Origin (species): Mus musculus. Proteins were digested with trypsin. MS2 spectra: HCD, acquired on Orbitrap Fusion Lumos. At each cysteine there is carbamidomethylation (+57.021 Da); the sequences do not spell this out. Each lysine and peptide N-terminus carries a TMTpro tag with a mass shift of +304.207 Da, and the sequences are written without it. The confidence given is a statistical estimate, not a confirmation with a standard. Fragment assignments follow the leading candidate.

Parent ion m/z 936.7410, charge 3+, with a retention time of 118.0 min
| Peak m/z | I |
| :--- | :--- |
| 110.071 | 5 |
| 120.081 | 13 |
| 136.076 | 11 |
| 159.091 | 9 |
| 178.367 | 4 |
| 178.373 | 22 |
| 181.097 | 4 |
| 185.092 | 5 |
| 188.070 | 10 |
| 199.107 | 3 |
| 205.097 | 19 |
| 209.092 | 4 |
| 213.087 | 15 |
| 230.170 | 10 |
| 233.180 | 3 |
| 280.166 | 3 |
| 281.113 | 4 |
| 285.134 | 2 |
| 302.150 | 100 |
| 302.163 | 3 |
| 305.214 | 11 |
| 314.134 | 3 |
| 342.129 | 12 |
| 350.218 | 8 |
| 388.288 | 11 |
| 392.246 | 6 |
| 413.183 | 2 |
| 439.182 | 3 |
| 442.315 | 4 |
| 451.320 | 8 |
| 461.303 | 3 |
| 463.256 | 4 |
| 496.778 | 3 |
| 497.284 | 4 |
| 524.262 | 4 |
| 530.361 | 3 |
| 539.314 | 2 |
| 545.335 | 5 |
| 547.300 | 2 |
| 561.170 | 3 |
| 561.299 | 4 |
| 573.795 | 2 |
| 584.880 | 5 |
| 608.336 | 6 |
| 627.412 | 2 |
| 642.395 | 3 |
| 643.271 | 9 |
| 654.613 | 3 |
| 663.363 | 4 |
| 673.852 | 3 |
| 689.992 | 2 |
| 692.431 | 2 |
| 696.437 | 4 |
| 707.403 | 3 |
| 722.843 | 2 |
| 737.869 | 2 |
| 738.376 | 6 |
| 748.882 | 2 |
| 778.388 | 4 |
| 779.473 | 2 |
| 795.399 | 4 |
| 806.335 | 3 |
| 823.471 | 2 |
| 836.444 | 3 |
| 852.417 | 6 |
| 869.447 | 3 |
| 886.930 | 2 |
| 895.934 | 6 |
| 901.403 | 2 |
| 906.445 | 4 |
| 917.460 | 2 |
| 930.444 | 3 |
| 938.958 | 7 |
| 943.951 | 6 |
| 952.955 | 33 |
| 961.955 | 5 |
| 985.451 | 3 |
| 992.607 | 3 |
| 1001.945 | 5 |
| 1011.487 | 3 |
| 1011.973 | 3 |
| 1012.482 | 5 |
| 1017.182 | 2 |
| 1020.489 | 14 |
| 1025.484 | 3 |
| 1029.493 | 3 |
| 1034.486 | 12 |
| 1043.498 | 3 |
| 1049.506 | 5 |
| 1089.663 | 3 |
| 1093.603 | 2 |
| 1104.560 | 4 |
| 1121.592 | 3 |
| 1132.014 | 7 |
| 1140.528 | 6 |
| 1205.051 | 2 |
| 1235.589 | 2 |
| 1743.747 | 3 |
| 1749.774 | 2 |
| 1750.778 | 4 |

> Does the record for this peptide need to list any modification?
Yes. On the peptide: phosphorylation on S3.

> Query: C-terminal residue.
Tryptophan, W.

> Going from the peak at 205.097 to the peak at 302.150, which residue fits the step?
The difference is 97.053, which corresponds to proline (P), residue mass 97.053.

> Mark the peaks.
120.081 (immonium F) | 136.076 (immonium Y) | 159.091 (immonium W) | 185.092 (int. PD-28) | 205.097 (y1) | 213.087 (int. PD) | 302.150 (y2) | 305.214 (whole tag) | 342.129 (int. PDE) | 392.246 (b1) | 413.183 (y3-18) | 439.182 (int. PDEP) | 496.778 (b6-98^2+) | 539.314 (b2) | 561.299 (b7-98^2+) | 608.336 (b3-98) | 643.271 (y5) | 673.852 (b9-98^2+) | 707.403 (b4-98) | 722.843 (b9^2+) | 738.376 (b10-98^2+) | 795.399 (b11-98^2+) | 806.335 (y6) | 836.444 (b5-98) | 852.417 (b12-98^2+) | 895.934 (b13-98^2+) | 901.403 (b12^2+) | 952.955 (b14-98^2+) | 1001.945 (b14^2+) | 1034.486 (b15-98^2+) | 1121.592 (b7-98) | 1140.528 (b17-98^2+) | 1205.051 (b18-98^2+)

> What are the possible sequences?
SFS(ph)VEREPQENNSNYPDEPW, probability 0.99